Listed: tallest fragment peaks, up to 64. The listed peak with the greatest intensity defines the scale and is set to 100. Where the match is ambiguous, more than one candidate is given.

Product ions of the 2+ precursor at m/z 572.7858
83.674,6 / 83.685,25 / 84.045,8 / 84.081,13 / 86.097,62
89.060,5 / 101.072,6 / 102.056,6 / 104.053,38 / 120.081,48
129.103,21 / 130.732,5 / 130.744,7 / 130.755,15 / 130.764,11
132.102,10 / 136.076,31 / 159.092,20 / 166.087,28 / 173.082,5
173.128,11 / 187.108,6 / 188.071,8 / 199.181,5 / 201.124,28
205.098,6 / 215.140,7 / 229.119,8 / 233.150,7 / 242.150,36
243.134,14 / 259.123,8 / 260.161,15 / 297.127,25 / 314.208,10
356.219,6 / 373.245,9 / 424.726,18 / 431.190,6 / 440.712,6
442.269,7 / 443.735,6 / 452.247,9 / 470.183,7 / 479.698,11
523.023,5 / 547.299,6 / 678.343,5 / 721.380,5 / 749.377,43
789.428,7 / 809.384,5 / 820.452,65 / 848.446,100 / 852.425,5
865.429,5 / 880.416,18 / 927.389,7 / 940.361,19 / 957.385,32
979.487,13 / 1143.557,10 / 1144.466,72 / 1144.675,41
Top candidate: KRFDMAVMF, 99%
Modifications: none
Molecular formula: C52H81N13O12S2
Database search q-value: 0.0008
Precursor neutral mass: 1143.557 Da
Interpreted peaks:
ion	m/z
imm(K-17)	84.081
imm(M)	104.053
imm(F)	120.081
y1	166.087
y2	297.127
b7^2	424.726
b4	547.299
b5	678.343
a6	721.380
b6	749.377
a7	820.452
b7	848.446
b8	979.487

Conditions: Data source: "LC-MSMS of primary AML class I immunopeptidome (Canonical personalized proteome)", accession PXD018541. The sample analysed here came from Homo sapiens. Recorded for this sample: material: xenograft tumor from NSG mouse; clinical group: acute myeloid leukemia; extract: MHC class I peptides. Peptides analyzed as is, no protease digest. Instrument | Q Exactive HF.